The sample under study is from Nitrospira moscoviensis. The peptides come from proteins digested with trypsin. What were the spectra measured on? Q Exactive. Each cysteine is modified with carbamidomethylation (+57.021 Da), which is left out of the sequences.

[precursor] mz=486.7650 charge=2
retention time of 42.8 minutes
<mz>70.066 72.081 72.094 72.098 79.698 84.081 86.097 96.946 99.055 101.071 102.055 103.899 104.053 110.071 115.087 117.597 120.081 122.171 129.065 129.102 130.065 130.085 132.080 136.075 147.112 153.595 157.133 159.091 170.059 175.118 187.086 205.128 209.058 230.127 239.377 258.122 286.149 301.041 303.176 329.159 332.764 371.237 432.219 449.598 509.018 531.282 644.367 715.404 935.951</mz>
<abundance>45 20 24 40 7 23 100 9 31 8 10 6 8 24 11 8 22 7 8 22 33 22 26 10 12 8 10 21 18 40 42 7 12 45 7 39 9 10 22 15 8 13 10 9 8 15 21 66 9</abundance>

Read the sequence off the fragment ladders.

Neutral precursor mass: 971.515 Da, from m/z 486.7650 at charge 2+.

From a start of water plus a proton (19.018), the y ions read from the C-terminal end:
y1 175.118: +156.100 = R
y2 303.176: +128.058 = Q
y3 432.219: +129.043 = E
y4 531.282: +99.063 = V
y5 644.367: +113.085 = L/I
y6 715.404: +71.037 = A
How far from the last y ion to MH+? 257.12 = a gap that fits A + W, or E + K, or E + Q (order open)

b series, reading in from the N-terminus, initial value a proton (1.007):
b2 258.122: +257.115 = a gap that fits A + W, or E + Q (order open)
b3 329.159: +71.037 = A

Reading, N- to C-terminus: [257.115 Da]ALVEQR (unresolved stretches are given as masses). L = Leu or Ile.

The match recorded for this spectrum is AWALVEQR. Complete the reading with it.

The gap of 257.115 is AW, calculated 257.116.
Peptide mass: 971.519 Da (calculated).

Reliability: confident
Peak annotations:
imm. V 72.081
imm. L/I 86.097
imm. Q 101.071
imm. E 102.055
imm. W 159.091
y1 175.118
a2 230.127
b2 258.122
y2-NH3 286.149
y2 303.176
b3 329.159
y3 432.219
y4 531.282
y5 644.367
y6 715.404